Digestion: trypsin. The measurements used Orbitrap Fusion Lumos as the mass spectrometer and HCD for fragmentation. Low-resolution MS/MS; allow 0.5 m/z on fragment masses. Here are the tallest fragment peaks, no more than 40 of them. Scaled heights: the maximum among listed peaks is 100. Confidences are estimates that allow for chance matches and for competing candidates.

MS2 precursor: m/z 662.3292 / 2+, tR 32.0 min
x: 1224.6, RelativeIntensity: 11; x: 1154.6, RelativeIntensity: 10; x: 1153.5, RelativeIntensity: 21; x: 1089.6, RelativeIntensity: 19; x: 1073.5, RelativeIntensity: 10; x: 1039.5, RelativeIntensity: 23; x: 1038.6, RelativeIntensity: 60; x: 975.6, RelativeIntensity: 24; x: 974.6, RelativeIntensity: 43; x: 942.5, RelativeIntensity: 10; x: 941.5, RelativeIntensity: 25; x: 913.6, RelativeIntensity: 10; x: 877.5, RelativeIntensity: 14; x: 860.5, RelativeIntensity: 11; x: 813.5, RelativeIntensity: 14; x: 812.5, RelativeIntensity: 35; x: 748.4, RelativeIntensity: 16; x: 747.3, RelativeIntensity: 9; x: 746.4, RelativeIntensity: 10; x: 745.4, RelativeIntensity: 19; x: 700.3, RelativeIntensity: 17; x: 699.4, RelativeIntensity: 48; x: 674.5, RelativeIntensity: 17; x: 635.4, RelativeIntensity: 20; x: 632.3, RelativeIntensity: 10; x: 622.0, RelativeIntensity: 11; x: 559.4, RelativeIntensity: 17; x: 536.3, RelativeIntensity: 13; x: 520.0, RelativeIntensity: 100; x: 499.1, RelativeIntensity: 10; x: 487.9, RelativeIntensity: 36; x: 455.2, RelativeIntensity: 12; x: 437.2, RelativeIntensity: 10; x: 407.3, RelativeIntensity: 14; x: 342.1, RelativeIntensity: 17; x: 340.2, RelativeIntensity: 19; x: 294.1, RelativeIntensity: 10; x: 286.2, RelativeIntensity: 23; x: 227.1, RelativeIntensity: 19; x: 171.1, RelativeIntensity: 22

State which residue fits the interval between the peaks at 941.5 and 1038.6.
The gap is 97.1, which matches proline (P), residue mass 97.1.

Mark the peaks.
294.1 [y2+ +M[Oxidation]K], 407.3 [y3+ +L], 536.3 [y4+ +E], 699.4 [y5+ +Y], 812.5 [y6+ +I], 941.5 [y7+ +E], 1038.6 [y8+ +P], 520.0 [y8++], 1153.5 [y9+ +D], 1224.6 [y10+ +A], 171.1 [b2+ +VA], 286.2 [b3+ +D], 700.3 [y5+ 13C], 813.5 [y6+ 13C], 942.5 [y7+ 13C], 1039.5 [y8+ 13C], 1154.6 [y9+ 13C]

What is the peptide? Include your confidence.
VADPEIYELM[Oxidation]K
P(correct): 99%
Alternative assignments: none in contention